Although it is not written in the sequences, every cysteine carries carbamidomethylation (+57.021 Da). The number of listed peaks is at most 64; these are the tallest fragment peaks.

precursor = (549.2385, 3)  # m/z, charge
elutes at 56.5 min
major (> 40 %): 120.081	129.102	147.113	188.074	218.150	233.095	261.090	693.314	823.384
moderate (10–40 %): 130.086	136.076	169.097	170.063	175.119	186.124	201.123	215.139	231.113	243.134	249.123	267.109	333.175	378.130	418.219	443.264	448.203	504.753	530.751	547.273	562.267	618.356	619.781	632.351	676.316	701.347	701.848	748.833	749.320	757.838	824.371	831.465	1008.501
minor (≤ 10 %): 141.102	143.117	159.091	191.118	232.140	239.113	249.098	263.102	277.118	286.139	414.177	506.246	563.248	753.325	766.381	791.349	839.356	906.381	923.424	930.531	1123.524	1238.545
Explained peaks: 147.11: y1+, 218.15: y2+, 333.18: y3+, 448.20: y4+, 547.27: y5+, 676.32: y6+, 823.38: y7+, 1008.50: y9+, 504.75: y9++, 1123.52: y10+, 562.27: y10++, 1238.55: y11+, 619.78: y11++, 693.31: y12++, 757.84: y13++, 261.09: b2+, 129.10: y1-H2O+, 130.09: y1-NH3+, 201.12: y2-NH3+, 748.83: y13-H2O++, 749.32: y13-NH3++, 233.10: a2+, 186.12: internal-GK, 249.12: internal-EF-CO, 263.10: internal-FD, 277.12: internal-EF, 378.13: internal-FDD, 120.08: imm. F
Best hit: MEFDDGKFEVDDAK
Assignment confidence: confident, 99%
Molecular formula: C71H104N16O27S; Monoisotopic mass: 1644.6978 Da; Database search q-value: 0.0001; Protein: PepSY domain-containing protein (F7D13_11900, A0ABX6ELN7); Protein positions: 49-62; Stretches of unproven order: G6-K7

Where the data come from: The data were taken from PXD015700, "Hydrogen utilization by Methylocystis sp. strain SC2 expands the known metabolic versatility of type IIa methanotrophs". The sample was taken from Methylocystis hydrogenophila. Experimental condition: strain: SC2; material: cells. Digest: trypsin. Note that the instrument was Q Exactive.